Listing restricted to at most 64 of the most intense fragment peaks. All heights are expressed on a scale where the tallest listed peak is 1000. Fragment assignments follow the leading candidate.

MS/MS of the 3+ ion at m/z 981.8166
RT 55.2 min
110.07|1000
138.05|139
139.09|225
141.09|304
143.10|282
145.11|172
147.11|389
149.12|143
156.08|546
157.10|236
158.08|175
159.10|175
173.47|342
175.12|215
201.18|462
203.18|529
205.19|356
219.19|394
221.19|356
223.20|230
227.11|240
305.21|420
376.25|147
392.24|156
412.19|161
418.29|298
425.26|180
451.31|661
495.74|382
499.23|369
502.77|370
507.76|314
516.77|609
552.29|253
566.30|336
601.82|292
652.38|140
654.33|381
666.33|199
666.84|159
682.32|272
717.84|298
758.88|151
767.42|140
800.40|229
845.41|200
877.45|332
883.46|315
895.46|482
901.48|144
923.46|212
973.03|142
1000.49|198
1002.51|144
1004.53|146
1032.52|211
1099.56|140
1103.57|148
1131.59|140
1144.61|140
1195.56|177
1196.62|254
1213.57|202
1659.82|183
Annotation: y1 (156.08), y2 (227.11), y4 (412.19), y5 (499.23), y11 (1213.57), b1 (418.29), b6 (895.46), b7 (1032.52), b7++ (516.77), b8 (1131.59), b8++ (566.30), b9++ (601.82), b10++ (666.33), b12++ (758.88), b15++ (923.46), y11-H2O (1195.56), b6-H2O (877.45), b7-H2O++ (507.76), b13-H2O++ (800.40), a7 (1004.53), Imm-H (110.07)
Top hit: [iTRAQ8plex]-IESSSSHVAEGQTLDLNC[Carbamidomethyl]LVSGQAH
Reliability: high, 99%
PTMs: an iTRAQ 8-plex tag on the N-terminus and carbamidomethylation on C18; Molecular formula: C115[13C]7H199N36[15N]O45S; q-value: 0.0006; Observed mass: 2942.428 Da; Termini: one end was not made by the enzyme

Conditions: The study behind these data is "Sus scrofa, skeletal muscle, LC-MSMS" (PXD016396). Origin (species): Sus scrofa domesticus. Recorded for this sample: run type: fraction series; strain: Duroc x Landrace x Large White crossbred; material: longissimus dorsi skeletal muscle; multiplexed diets: control (1.31% lysine), lysine deficiency (0.83% lysine), lysine rescue, pooled reference; fraction: 14. Proteolytic enzyme: trypsin. Fragmentation by HCD; spectra measured on Orbitrap Fusion.